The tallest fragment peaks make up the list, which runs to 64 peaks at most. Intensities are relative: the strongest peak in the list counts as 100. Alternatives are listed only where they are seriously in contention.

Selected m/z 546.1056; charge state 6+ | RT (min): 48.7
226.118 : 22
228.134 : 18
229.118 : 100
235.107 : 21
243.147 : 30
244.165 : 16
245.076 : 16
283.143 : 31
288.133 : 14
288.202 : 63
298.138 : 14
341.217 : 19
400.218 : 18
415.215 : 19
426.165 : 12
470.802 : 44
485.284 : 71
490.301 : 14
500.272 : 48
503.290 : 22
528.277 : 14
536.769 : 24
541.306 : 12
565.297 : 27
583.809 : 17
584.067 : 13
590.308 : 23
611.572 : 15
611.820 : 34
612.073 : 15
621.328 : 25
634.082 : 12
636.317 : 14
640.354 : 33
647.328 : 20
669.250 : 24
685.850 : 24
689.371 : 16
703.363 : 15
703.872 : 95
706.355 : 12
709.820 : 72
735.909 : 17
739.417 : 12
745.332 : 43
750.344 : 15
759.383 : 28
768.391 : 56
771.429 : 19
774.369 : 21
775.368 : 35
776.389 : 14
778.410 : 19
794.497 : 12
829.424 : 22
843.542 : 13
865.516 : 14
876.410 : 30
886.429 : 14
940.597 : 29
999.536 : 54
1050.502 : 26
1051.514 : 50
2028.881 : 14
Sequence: YFDENAAEDFEKHESVEYKPPKKPFVK
Confidence: low
Lower-ranked matches: none found
Neutral mass: 3270.590 Da
Marked peaks: 470.802 [y8++], 283.143 [a2], 940.597 [y8], 669.250 [b5], 490.301 [y4], 843.542 [y7], 426.165 [b3]

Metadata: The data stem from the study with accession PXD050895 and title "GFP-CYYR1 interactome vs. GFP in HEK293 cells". Sample from Homo sapiens. Experimental condition: strain: HEK293; material: cell lysate; extract: GFP-Trap affinity pull-down. The protease here was trypsin. The measurements used Q Exactive HF-X as the mass spectrometer and HCD for fragmentation.